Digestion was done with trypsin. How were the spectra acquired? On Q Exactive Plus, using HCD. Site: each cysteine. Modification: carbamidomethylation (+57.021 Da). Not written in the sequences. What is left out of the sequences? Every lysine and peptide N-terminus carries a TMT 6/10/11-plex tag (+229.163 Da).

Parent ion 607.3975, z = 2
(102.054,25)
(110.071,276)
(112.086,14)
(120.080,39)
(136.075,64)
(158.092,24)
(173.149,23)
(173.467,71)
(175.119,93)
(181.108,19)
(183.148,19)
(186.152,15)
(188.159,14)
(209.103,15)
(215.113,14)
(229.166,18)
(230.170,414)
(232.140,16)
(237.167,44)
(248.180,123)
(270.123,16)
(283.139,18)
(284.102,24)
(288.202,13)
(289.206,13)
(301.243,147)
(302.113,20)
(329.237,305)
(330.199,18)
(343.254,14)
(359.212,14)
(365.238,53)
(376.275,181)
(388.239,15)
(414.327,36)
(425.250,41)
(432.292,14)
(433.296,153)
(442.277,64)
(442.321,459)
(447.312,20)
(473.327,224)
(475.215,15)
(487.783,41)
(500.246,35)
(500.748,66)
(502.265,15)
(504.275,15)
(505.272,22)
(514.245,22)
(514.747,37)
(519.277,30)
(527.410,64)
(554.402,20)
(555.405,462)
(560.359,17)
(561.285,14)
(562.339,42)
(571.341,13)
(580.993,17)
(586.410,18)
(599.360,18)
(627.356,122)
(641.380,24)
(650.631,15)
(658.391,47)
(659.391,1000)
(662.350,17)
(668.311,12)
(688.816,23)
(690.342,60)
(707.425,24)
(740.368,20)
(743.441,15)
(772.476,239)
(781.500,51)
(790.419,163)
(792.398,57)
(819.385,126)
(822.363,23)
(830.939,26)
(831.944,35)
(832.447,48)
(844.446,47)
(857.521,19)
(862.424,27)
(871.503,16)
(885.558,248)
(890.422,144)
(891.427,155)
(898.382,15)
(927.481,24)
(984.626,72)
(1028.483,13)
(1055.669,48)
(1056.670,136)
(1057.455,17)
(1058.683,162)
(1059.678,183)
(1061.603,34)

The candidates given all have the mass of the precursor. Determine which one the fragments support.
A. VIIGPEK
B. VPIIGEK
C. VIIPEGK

Option C.

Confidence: 99%
Matched peaks:
m/z 102.054: imm E
m/z 230.170: tag ion
m/z 301.243: a1
m/z 329.237: b1
m/z 330.199: y4(2+)
m/z 376.275: y1
m/z 414.327: a2
m/z 433.296: y2
m/z 442.321: b2
m/z 527.410: a3
m/z 555.405: b3
m/z 562.339: y3
m/z 641.380: y4-H2O
m/z 659.391: y4
m/z 772.476: y5
m/z 781.500: b5
m/z 885.558: y6